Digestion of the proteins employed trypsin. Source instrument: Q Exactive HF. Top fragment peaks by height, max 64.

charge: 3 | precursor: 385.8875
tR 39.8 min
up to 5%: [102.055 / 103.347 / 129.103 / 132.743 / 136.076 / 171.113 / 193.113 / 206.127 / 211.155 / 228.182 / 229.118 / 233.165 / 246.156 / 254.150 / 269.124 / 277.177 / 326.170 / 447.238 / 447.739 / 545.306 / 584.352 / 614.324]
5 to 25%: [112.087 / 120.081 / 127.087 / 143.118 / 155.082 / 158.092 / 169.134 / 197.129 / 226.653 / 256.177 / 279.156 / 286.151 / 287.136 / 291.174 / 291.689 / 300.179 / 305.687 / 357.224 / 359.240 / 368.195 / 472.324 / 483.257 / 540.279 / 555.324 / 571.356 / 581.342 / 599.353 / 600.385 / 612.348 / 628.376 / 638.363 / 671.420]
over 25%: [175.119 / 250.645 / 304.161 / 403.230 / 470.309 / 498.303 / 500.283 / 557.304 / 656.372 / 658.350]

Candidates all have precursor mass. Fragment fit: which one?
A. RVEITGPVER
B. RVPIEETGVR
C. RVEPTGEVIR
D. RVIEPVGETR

A, that is, RVEITGPVER. The matched b and y ions number 14 for A, 3 for B, 4 for C and 5 for D.

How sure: high, 99%
Explained peaks: y1 at 175.119 | y2 at 304.161 | y3 at 403.230 | y4 at 500.283 | y4^2 at 250.645 | y5 at 557.304 | y5^2 at 279.156 | y6 at 658.350 | b2 at 256.177 | b3^2 at 193.113 | b4 at 498.303 | b5 at 599.353 | b5^2 at 300.179 | b6 at 656.372 | y1-17 at 158.092 | y2-18 at 286.151 | y2-17 at 287.136 | y4-17 at 483.257 | y5-17 at 540.279 | b2-17^2 at 120.081 | b3-17 at 368.195 | b5-18 at 581.342 | b5-18^2 at 291.174 | b6-18 at 638.363 | a2 at 228.182 | a3 at 357.224 | a4 at 470.309 | a5 at 571.356 | a6 at 628.376 | internal GP-28 at 127.087 | internal GP at 155.082 | internal PV-28 at 169.134 | internal PV at 197.129 | internal VE at 229.118 | internal GPV at 254.150 | internal PVE at 326.170 | Imm-E at 102.055 | Imm-R-17 at 112.087